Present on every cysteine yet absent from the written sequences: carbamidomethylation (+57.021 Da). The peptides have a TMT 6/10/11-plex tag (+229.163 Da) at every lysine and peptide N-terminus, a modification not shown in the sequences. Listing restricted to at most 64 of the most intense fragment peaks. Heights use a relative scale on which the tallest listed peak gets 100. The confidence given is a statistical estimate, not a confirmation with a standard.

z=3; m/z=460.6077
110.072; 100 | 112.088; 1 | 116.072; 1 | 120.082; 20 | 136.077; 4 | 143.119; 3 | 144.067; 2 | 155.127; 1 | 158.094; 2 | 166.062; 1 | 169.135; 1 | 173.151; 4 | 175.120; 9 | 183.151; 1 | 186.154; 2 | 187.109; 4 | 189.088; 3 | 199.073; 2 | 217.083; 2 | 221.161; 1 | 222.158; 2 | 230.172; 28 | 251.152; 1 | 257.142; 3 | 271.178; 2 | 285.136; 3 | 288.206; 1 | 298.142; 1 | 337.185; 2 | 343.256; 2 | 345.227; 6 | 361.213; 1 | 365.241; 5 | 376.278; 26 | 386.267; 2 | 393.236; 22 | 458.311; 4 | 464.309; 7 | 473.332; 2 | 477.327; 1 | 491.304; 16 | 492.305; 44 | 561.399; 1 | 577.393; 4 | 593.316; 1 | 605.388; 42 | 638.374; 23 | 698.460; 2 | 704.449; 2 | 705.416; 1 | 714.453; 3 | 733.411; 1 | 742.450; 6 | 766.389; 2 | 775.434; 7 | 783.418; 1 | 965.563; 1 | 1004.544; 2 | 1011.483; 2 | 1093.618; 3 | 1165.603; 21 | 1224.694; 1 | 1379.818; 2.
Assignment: YVLHFDK
Est. probability: 0.99
Molecular formula: C61[13C]8H104N12[15N]2O15
Calculated mass: 1378.8015 Da
Intensity explained: 78%
Protein match: DUF1254 domain-containing protein (H16_B1582, Q0K0V5)
Protein's organism: Cupriavidus necator
Neutral mass: 1378.801 Da
Peaks accounted for:
imm(H)	110.072
imm(F)	120.082
imm(Y)	136.077
intact tag	230.172
internal LH	251.152
internal HF-CO	257.142
internal HF	285.136
a1+	365.241
y1+	376.278
b1+	393.236
a2+	464.309
y2+	491.304
b2+	492.305
a3+	577.393
b3+	605.388
y3+	638.374
a4+	714.453
b4+	742.450
y4+	775.434
b6+	1004.544
precursor+	1379.818

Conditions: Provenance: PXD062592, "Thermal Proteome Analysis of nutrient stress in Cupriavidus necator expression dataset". The sample was prepared from Cupriavidus necator H16. Sample details: strain: H16; material: cells. Protease used: trypsin. Instrument used: Q Exactive. Multiply charged fragments may be listed at their singly charged m/z, since the data were charge-deconvoluted.